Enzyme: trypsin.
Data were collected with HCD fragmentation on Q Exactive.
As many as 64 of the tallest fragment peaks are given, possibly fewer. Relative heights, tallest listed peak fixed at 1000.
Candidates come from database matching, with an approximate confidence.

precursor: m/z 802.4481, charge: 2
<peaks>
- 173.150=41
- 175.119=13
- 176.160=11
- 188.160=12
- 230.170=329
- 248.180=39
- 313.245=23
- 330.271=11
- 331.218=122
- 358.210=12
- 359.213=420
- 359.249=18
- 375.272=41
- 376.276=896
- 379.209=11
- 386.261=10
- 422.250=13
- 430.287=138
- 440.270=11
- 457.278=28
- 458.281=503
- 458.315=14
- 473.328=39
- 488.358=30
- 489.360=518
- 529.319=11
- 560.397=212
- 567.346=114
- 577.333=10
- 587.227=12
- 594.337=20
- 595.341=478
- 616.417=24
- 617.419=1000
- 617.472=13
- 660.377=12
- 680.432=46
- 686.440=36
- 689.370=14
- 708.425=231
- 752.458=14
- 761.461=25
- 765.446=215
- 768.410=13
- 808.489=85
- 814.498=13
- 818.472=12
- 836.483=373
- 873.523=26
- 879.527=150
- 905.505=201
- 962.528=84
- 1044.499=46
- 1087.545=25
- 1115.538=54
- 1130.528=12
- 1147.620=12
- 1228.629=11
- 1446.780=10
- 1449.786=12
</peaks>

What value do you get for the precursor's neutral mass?
The expression (m/z − 1.00728) × 2 evaluates to 1602.882 Da.

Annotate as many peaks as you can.
376.276 (y1 +K(tmt)), 489.360 (y2 +L), 560.397 (y3 +A), 617.419 (y4 +G), 768.410 (y5 +C(triox)), 359.213 (b1 +(tmt)-E), 458.281 (b2 +V), 595.341 (b3 +H), 708.425 (b4 +L), 765.446 (b5 +G), 836.483 (b6 +A), 1044.499 (b8 +C(triox)G), 1115.538 (b9 +A), 1228.629 (b10 +L), 359.249 (y1-NH3), 440.270 (b2-H2O), 577.333 (b3-H2O), 818.472 (b6-H2O), 331.218 (a1), 430.287 (a2), 567.346 (a3), 680.432 (a4), 808.489 (a6), 1087.545 (a9), 379.209 (HLGA internal), 230.170 (intact tag)

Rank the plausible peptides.
(tmt)-EVHLGAC(triox)GALK(tmt)
Probability correct: 90%

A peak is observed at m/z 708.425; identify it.
At m/z 708.425 the ion is b4, which denotes the first 4 residues (EVHL), charge 1+.

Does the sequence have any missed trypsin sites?
None were missed.

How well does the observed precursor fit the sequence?
Taking 802.4475 as the calculated m/z, the error equals +0.7 ppm.

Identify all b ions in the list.
b1, b2, b3, b4, b5, b6, b8, b9 and b10.